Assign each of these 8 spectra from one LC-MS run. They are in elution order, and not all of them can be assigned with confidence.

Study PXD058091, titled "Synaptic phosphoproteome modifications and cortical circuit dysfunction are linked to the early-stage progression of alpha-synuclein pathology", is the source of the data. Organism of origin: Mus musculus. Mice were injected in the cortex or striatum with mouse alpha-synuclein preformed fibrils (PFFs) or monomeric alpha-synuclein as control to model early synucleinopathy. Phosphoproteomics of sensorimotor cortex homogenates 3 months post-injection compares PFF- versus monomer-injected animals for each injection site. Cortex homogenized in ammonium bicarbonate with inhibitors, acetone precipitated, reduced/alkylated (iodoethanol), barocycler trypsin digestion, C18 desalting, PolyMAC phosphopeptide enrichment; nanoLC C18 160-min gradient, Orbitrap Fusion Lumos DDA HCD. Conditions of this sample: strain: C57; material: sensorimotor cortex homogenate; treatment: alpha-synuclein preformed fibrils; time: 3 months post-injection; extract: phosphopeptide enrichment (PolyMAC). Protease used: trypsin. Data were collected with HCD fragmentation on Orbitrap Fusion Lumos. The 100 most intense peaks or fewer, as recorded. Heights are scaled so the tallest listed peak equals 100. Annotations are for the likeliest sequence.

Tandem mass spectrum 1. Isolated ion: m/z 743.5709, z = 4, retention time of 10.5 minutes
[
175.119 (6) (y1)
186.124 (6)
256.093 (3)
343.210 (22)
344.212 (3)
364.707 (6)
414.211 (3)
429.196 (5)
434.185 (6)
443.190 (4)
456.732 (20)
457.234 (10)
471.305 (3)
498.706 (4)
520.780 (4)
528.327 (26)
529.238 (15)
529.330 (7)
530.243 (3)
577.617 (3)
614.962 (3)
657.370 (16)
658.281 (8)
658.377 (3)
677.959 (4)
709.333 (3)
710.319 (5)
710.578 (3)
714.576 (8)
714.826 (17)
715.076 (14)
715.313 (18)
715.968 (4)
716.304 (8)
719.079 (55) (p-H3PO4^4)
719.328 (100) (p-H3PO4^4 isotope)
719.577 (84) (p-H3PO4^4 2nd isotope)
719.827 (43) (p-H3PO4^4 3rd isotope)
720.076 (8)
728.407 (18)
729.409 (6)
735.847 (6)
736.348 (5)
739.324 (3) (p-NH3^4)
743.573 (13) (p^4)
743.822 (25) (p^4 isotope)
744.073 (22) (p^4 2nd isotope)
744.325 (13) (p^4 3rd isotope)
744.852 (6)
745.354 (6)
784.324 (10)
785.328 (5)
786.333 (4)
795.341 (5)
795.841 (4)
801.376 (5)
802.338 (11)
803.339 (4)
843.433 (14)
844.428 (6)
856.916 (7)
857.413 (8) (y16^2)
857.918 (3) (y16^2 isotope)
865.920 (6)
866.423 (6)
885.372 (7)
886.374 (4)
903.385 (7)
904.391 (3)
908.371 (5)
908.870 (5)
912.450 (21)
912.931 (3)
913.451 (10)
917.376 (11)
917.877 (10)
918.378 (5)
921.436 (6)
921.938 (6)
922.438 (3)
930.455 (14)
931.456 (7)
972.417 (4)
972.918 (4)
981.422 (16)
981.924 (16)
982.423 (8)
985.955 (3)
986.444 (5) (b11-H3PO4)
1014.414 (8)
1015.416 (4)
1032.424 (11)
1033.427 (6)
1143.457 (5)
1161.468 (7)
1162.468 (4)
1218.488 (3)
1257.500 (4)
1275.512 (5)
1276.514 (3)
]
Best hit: GERQGS[+79.9663]SAGSSSSYGQHGSGSRQSLGHSR (prob. 35%); QQAC[+57.0215]S[+79.9663]RRGTESC[+57.0215]AAVGHPAAGSS[+79.9663]PAAAR (prob. 10%); QQAC[+57.0215]SRRGTES[+79.9663]C[+57.0215]AAVGHPAAGSS[+79.9663]PAAAR (prob. 5%)
Observed mass: 2970.254 Da

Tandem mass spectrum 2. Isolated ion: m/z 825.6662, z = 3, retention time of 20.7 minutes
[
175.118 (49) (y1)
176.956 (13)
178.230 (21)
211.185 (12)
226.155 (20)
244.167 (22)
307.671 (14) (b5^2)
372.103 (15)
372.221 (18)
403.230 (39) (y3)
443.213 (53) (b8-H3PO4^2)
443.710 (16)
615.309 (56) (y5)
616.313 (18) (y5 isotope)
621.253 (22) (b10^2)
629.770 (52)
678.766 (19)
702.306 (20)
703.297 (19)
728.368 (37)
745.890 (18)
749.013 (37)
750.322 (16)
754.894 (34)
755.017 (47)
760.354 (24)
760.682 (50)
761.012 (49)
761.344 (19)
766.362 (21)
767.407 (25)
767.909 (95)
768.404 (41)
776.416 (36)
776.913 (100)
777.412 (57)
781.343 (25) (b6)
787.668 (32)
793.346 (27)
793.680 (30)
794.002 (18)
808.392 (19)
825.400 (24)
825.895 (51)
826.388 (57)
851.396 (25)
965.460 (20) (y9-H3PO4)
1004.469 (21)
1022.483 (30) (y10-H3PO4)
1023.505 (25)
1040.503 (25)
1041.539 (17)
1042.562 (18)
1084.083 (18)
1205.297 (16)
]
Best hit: RTEARS[+79.9663]SDEENGPPSS[+79.9663]PDLDR (prob. 35%); RTEARSS[+79.9663]DEENGPPSS[+79.9663]PDLDR (prob. 35%); RT[+79.9663]EARSSDEENGPPSS[+79.9663]PDLDR (prob. 5%); RTEARS[+79.9663]SDEENGPPS[+79.9663]SPDLDR (prob. 5%)
The doubt is over which residue is modified.
Observed mass: 2473.977 Da

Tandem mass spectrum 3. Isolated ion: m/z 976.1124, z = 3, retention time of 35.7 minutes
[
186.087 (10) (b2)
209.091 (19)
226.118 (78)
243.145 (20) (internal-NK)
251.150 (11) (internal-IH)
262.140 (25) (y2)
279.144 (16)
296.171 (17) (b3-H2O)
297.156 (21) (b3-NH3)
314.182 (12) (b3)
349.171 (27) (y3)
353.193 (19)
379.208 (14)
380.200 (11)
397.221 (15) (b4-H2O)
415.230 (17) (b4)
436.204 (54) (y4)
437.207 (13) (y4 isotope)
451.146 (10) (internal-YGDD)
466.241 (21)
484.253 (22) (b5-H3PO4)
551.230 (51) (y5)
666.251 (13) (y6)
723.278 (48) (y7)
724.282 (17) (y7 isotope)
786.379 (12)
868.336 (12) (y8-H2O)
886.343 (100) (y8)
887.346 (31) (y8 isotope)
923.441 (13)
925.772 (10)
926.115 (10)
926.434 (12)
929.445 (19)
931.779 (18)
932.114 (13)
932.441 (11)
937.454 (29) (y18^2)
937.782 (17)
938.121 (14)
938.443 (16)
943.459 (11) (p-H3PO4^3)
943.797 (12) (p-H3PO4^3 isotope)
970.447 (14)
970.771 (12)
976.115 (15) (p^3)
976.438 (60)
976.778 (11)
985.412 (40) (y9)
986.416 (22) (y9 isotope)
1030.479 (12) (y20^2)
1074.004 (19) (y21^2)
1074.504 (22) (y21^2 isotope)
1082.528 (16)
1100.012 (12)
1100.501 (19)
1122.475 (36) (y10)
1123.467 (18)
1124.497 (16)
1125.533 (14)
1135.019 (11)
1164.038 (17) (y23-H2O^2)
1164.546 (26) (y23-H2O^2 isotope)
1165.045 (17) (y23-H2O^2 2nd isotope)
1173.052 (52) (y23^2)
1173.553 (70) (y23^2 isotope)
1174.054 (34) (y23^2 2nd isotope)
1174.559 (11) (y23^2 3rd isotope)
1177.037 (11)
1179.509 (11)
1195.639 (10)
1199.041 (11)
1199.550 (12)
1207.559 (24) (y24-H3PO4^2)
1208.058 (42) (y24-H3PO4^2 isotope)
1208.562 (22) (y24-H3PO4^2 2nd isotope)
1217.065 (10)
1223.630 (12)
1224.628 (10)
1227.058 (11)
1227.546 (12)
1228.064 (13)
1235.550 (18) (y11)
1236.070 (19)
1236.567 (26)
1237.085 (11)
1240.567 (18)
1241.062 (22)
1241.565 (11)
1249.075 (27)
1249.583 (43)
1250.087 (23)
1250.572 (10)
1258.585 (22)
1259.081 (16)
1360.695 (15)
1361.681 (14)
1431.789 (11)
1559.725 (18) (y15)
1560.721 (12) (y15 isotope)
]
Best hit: ANKTS[+79.9663]PTSGEGTRPGGIIHVYGDDSSDK (prob. 95%)
Mods: phosphorylation on S5
Calculated monoisotopic mass: 2925.3142 Da
Observed mass: 2925.315 Da

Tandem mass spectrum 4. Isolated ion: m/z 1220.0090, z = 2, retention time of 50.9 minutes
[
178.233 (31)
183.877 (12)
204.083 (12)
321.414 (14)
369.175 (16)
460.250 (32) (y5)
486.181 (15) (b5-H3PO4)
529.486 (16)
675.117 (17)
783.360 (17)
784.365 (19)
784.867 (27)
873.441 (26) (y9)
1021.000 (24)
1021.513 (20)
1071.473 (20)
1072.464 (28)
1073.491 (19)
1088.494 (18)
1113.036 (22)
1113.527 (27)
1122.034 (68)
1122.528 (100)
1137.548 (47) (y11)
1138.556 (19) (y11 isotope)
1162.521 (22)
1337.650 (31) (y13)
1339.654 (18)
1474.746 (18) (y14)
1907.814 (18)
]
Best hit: S[+79.9663]DVSDIS[+79.9663]THTVTYGNIEGNAAK (prob. 60%); SDVS[+79.9663]DIS[+79.9663]THTVTYGNIEGNAAK (prob. 10%); S[+79.9663]DVSDIST[+79.9663]HTVTYGNIEGNAAK (prob. 10%)
The doubt is over which residue is modified.
Observed mass: 2438.003 Da

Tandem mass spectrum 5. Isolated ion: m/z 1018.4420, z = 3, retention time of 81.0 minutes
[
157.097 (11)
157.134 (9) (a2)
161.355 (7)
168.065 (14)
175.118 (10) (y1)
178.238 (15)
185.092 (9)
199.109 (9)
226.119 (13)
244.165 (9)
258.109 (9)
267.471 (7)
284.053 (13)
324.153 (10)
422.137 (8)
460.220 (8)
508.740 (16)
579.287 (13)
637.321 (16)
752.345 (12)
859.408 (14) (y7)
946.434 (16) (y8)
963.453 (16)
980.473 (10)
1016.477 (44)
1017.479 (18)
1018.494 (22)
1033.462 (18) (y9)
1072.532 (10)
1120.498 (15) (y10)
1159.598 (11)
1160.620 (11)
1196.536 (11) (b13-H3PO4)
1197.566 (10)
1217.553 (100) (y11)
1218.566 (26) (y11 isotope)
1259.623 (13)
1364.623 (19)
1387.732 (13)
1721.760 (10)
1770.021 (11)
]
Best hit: AIGSGESET[+79.9663]PPSTPTSQEPSSSGGFEFFR (prob. 25%); AIGSGESETPPST[+79.9663]PTSQEPSSSGGFEFFR (prob. 20%); AIGS[+79.9663]GESETPPSTPTSQEPSSSGGFEFFR (prob. 10%); AIGSGES[+79.9663]ETPPSTPTSQEPSSSGGFEFFR (prob. 10%)
The doubt is over which residue is modified.
Observed mass: 3052.304 Da

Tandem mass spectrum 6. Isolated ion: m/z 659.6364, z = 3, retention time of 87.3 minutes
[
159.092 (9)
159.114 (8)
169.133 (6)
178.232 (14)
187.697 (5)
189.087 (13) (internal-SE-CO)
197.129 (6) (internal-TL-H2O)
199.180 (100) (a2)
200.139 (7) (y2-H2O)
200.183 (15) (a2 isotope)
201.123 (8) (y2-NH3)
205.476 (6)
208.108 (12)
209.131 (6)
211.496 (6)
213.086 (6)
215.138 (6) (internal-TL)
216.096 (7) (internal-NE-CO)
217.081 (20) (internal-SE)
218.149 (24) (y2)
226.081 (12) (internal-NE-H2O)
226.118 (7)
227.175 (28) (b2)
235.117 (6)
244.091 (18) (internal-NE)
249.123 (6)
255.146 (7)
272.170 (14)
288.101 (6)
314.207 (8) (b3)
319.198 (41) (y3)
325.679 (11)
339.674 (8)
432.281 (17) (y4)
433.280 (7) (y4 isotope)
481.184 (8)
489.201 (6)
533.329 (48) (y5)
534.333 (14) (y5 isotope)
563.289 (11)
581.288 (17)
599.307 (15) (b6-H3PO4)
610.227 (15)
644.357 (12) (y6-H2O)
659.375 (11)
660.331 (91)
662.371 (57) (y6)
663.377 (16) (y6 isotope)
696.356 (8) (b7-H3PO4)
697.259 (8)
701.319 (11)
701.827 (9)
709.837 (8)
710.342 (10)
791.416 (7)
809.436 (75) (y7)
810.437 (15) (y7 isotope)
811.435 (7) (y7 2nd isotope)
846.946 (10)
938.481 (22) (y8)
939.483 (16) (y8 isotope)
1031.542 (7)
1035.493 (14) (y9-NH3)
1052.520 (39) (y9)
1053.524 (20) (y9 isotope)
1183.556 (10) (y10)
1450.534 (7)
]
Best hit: LISESS[+79.9663]PMNEFETLTAK (prob. 70%); LISES[+79.9663]SPMNEFETLTAK (prob. 25%)
The doubt is over which residue is modified.
Observed mass: 1975.887 Da

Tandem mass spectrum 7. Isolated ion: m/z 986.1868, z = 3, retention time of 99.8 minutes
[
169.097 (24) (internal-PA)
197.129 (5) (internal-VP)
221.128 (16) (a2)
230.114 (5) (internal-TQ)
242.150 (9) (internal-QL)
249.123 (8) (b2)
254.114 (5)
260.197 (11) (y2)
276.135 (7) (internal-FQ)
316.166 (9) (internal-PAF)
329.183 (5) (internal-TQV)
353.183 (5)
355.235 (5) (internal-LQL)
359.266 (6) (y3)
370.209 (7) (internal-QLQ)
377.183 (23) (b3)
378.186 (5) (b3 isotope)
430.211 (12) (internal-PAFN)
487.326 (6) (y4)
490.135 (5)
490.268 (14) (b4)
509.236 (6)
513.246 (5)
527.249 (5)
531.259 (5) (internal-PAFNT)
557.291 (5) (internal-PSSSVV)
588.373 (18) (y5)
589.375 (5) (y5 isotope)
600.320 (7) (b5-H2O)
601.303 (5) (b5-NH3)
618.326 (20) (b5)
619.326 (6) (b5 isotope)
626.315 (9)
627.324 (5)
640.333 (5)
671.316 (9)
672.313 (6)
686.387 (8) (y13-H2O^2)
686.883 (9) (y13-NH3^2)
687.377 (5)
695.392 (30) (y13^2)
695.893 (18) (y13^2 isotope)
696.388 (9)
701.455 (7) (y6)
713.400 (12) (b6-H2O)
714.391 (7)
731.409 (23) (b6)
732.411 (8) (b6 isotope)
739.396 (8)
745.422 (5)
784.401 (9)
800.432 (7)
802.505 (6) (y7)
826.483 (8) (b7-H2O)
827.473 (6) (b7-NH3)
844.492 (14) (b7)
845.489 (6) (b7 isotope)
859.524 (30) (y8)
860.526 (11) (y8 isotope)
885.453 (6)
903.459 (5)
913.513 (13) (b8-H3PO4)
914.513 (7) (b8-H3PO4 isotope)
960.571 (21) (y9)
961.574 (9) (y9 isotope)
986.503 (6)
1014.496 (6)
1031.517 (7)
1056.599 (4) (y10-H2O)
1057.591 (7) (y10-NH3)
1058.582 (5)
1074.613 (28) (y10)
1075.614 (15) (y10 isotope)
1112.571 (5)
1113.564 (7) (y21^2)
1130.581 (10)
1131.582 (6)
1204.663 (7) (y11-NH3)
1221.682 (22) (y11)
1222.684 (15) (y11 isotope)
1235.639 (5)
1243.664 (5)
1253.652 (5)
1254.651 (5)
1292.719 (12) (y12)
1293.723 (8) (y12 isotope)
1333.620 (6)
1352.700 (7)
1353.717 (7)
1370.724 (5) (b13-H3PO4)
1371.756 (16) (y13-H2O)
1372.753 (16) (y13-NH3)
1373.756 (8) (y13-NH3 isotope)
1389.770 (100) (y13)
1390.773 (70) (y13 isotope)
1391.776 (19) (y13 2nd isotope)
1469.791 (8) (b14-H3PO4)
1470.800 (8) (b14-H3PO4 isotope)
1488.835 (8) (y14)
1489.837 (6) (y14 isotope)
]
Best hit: TFQLQLLS[+79.9663]PSSSVVPAFNTGTITQVIK (prob. 45%); TFQLQLLSPS[+79.9663]SSVVPAFNTGTITQVIK (prob. 25%); TFQLQLLSPSS[+79.9663]SVVPAFNTGTITQVIK (prob. 15%); TFQLQLLSPSSS[+79.9663]VVPAFNTGTITQVIK (prob. 10%)
The doubt is over which residue is modified.
Observed mass: 2955.539 Da

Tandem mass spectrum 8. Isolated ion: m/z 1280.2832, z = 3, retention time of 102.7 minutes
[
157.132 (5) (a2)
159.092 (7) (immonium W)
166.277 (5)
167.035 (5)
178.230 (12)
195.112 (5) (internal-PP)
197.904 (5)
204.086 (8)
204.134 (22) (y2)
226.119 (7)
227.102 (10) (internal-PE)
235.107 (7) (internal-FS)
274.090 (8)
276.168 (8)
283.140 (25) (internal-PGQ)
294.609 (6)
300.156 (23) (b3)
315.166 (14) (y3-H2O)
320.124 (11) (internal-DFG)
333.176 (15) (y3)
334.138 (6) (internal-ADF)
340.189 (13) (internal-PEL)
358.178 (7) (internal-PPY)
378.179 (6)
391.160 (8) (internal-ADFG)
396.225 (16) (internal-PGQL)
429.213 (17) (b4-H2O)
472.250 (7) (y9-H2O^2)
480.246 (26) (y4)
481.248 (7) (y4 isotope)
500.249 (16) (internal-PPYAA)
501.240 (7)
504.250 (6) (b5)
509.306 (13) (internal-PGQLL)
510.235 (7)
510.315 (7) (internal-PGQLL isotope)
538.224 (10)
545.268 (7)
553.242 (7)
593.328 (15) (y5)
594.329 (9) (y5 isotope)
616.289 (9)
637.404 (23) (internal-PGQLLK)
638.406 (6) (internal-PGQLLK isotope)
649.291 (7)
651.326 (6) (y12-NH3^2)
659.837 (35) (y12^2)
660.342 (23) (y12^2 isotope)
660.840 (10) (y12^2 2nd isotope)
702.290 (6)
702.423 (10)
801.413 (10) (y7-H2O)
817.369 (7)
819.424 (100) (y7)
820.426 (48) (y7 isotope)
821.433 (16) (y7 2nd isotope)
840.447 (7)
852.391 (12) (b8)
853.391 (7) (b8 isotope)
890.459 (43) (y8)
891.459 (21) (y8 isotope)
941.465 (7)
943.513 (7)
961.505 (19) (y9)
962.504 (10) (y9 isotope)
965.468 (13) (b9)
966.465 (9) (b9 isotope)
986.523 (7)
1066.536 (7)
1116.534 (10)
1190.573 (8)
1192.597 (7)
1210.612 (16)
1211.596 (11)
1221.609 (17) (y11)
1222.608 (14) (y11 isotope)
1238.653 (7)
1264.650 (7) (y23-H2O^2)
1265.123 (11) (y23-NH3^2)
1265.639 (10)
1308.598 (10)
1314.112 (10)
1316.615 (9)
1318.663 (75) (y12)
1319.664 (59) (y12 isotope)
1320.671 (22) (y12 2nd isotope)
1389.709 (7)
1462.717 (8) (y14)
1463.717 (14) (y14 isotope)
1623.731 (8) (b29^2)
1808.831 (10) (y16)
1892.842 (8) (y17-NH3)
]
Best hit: IADFGFSNLFT[+79.9663]PGQLLKTWC[+57.0215]GSPPYAAPELFEGK (prob. 65%); IADFGFSNLFTPGQLLKT[+79.9663]WC[+57.0215]GSPPYAAPELFEGK (prob. 25%)
The doubt is over which residue is modified.
Observed mass: 3837.828 Da